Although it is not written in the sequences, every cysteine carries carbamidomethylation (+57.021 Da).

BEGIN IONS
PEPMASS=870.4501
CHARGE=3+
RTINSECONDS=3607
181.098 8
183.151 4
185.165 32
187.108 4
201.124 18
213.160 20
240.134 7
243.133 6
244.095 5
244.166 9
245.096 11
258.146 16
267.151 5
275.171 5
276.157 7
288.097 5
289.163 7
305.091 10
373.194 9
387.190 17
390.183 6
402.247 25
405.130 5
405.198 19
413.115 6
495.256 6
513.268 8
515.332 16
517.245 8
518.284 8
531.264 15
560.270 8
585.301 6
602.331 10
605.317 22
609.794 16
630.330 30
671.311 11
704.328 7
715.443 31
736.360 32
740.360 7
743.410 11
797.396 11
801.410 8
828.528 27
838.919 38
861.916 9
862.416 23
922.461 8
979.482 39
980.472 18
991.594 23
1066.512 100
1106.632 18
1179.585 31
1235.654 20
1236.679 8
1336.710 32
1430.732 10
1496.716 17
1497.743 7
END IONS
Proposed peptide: IVCSGLLQASSSNLISGSVMSIEEK
Confidence in the match: secure, 99%
Formula: C109H189N29O40S2
Calculated mass: 2608.3088 Da
Precursor error: +7.5 ppm
Cleavages seen: 14 of 24
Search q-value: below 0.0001
Protein match: Prenylcysteine oxidase 1 (Pcyox1, Q9CQF9)
Assigned peaks:
- 185.165: a2
- 187.108: int SV
- 201.124: int IS
- 213.160: b2
- 243.133: int IE
- 258.146: y2-H2O
- 276.157: y2
- 305.091: int CSG
- 373.194: b3
- 387.190: y3-H2O
- 405.198: y3
- 517.245: b5
- 518.284: y4
- 602.331: a6
- 605.317: y5
- 630.330: b6
- 736.360: y6
- 743.410: b7
- 922.461: y8
- 979.482: y9
- 1066.512: y10
- 1179.585: y11
- 1430.732: b14

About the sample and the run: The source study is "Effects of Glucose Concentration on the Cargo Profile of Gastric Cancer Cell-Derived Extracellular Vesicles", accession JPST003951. Organism(s): Mus musculus. Recorded for this sample: strain: GAN-KP gastric cancer cells; material: extracellular vesicles from conditioned medium. Digest: trypsin. MS instrument: Q Exactive.